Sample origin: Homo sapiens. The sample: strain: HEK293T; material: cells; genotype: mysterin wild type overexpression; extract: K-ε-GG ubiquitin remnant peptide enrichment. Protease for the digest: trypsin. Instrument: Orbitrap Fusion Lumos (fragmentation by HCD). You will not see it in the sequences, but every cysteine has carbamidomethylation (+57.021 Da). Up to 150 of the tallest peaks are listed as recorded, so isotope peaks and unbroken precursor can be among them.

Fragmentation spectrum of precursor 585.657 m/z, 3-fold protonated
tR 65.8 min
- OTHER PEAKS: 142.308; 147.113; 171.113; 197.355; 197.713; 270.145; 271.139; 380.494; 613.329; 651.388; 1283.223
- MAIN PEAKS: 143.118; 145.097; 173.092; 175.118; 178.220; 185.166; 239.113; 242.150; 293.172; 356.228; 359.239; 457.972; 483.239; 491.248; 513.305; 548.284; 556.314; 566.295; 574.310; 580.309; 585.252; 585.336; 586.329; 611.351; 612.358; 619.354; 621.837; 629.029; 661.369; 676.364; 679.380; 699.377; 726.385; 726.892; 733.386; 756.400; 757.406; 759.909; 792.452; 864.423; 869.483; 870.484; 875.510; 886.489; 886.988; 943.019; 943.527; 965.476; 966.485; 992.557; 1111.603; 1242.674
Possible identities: {"TALQVMK[+114.0429]LGNPEIAR": "99%"}
Theoretical neutral mass: 1753.9509 Da
Bonds covered: 9 of 14
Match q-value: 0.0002
Source protein: Cyclin-dependent kinase 4 inhibitor C (CDKN2C, P42773)
Taxon: Homo sapiens
Measured neutral mass: 1753.949 Da
Stretches of unproven order: T1-A2, L3-V5, P11-E12, I13-A14
Matched peaks:
- 145.097: a2
- 173.092: b2
- 175.118: y1
- 293.172: y5^2
- 359.239: y3
- 513.305: b5
- 556.314: y9^2
- 613.329: y10-17^2
- 621.837: y10^2
- 699.377: y6
- 726.385: y12-18^2
- 726.892: y12-18^2 13C
- 756.400: y7
- 757.406: y7 13C
- 869.483: y8
- 870.484: y8 13C
- 886.489: b7
- 1111.603: y9
- 1242.674: y10